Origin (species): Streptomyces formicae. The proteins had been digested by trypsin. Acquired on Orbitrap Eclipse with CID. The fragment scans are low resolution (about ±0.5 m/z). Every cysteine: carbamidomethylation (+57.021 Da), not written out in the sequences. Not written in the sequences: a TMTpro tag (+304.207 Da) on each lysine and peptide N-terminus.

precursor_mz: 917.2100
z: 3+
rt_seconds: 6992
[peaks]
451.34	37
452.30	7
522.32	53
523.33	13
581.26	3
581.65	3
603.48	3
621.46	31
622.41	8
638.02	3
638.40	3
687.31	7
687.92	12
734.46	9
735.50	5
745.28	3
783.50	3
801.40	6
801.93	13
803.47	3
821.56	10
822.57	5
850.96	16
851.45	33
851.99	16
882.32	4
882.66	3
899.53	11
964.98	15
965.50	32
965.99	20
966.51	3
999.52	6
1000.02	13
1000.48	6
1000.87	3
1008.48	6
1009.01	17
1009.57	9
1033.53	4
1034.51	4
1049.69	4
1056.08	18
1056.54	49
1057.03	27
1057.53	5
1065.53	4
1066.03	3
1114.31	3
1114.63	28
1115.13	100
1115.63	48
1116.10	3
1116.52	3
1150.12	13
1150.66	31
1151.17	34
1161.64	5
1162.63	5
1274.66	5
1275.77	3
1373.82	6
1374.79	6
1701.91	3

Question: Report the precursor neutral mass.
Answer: Neutral mass: 2748.608 Da; formula: (m/z − 1.00728) × 3.

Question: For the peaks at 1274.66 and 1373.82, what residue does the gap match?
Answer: The gap amounts to 99.16; the matching residue is valine (V) at residue mass 99.07.

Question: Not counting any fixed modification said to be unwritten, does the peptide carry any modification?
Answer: No, nothing to report.

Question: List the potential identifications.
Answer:
- TVSEALQGALVDLVDLSLVAK	very high, 99%

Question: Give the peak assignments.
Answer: b19^2 (1115.13) | y2 (522.32) | y1 (451.34) | b14^2 (851.45) | b16^2 (965.50) | y3 (621.46) | b20^2 (1150.66) | b18-H2O^2 (1056.08) | b17^2 (1009.01) | y2 M+1 (523.33) | b13^2 (801.93) | b15-H2O^2 (899.53) | y5 (821.56) | y4 (734.46) | y3 M+1 (622.41) | y1 M+1 (452.30) | b11 (1373.82) | b11 M+1 (1374.79) | b17-H2O^2 (999.52) | y4 M+1 (735.50) | y5 M+1 (822.57) | b9 (1161.64) | b10 (1274.66) | b9 M+1 (1162.63) | y7 (1049.69) | b7 (1033.53) | b10 M+1 (1275.77) | y3-H2O (603.48) | y5-H2O (803.47) | b10^2 (638.02)

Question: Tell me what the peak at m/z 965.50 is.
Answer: The m/z 965.50 peak is b16^2, meaning the first 16 residues (TVSEALQGALVDLVDL), charge 2+.

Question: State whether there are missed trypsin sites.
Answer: Zero.

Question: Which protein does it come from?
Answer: Non-specific DNA-binding protein Dps / Iron-binding ferritin-like antioxidant protein / Ferroxidase (KY5_5884, A0A291QH19), residues 15 to 35.

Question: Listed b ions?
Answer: b7, b9, b10, b11, b13, b14, b16, b17, b19 and b20.